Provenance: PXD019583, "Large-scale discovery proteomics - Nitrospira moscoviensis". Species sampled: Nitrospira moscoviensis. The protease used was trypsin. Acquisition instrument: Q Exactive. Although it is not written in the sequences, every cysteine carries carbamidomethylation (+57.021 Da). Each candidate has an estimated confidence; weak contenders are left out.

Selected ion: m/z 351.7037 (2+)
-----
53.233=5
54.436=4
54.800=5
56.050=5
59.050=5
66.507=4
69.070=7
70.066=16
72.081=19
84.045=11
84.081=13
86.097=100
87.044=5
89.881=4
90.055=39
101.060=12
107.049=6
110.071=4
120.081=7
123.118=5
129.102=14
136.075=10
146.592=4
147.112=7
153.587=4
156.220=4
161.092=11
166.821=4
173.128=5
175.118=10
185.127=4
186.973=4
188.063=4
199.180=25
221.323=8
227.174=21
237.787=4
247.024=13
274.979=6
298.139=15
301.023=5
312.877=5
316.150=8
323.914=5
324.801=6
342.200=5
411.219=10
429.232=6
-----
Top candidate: IIDSIAA (confidence 50%) or LLDSLAA (confidence 50%)
The I/L forms fit the peaks equally well.
Measured neutral mass: 701.393 Da
Peak identities for the leading candidate: 86.097 (imm(L/I)), 90.055 (y1), 161.092 (y2), 185.127 (IA internal), 199.180 (a2), 227.174 (b2), 298.139 (IDS-H2O internal), 316.150 (IDS internal), 342.200 (b3), 411.219 (b4-H2O), 429.232 (b4)